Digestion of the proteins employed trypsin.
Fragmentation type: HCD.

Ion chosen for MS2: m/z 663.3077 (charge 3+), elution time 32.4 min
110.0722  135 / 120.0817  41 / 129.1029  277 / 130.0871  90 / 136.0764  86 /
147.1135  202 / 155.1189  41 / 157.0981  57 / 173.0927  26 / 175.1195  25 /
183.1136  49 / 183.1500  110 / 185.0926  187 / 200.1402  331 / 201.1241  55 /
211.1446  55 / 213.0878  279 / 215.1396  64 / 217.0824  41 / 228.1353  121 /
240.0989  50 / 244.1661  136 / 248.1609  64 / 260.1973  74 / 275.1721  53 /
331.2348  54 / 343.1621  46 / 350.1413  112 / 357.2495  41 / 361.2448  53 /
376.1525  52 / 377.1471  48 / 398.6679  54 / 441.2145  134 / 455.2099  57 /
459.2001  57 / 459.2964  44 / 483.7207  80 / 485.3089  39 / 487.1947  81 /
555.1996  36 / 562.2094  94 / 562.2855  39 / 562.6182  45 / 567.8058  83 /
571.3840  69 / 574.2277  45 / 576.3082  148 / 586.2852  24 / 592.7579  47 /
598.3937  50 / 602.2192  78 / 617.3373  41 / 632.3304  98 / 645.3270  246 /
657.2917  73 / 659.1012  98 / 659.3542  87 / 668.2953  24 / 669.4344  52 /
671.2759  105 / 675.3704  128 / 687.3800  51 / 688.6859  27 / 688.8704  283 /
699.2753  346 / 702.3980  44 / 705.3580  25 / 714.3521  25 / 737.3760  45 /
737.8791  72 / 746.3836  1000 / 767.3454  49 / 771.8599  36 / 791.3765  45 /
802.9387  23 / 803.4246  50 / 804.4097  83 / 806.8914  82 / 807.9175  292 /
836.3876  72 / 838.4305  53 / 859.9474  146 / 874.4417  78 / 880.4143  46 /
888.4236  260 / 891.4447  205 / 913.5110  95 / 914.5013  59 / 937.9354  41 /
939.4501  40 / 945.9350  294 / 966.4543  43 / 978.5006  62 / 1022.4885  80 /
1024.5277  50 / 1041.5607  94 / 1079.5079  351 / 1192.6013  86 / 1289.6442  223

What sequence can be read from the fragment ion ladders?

The 3+ precursor at m/z 663.3077 corresponds to a neutral mass of 1986.901 Da.

The y series is read from the C-terminus and starts from water plus a proton (19.018):
y1 147.1135: +128.0957 = K
y2 260.1973: +113.0838 = L/I
y3 331.2348: +71.0375 = A
y4 459.2964: +128.0616 = Q
y6 675.3704: +216.0740 = a gap that may be D + T, or E + S (this step gives no order)
y7 804.4097: +129.0393 = E
y8 891.4447: +87.0350 = S
y9 1022.4885: +131.0438 = M
y10 1079.5079: +57.0194 = G
y11 1192.6013: +113.0934 = L/I
y12 1289.6442: +97.0429 = P
The gap from the last y ion to the whole peptide (MH+) is 698.26, which corresponds to a stretch that the mass alone does not identify

b series | from N-terminus | start H+ (1.007):
b2 213.0878: +212.0805 = a gap that may be D + P (this step gives no order)
b3 376.1525: +163.0647 = Y
b? 699.2753: +323.1228 = a gap that may be H + W (this step gives no order)

Partial sequence: (212.0805 Da)Y(323.1228 Da)PLGMSE(216.0740 Da)QALK. L stands for leucine or isoleucine, which have the same mass.

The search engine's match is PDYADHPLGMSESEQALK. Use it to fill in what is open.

212.0805: PD, 212.080 by calculation
323.1228: ADH, 323.123 by calculation
216.0740: SE, 216.075 by calculation
Whole peptide: calculated 1986.899 Da, measured 1986.901.

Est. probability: 0.99
Ion assignments: 147.1135 -> y1, 260.1973 -> y2, 331.2348 -> y3, 459.2964 -> y4, 675.3704 -> y6, 804.4097 -> y7, 891.4447 -> y8, 1022.4885 -> y9, 1079.5079 -> y10, 1192.6013 -> y11, 1289.6442 -> y12, 645.3270 -> y12++, 806.8914 -> y15++, 888.4236 -> y16++, 945.9350 -> y17++, 213.0878 -> b2, 376.1525 -> b3, 699.2753 -> b6, 350.1413 -> b6++, 398.6679 -> b7++, 455.2099 -> b8++, 483.7207 -> b9++, 592.7579 -> b11++, 129.1029 -> y1-H2O, 130.0871 -> y1-NH3, 185.0926 -> a2, 671.2759 -> a6, 487.1947 -> internal-YADH, 110.0722 -> imm. H, 136.0764 -> imm. Y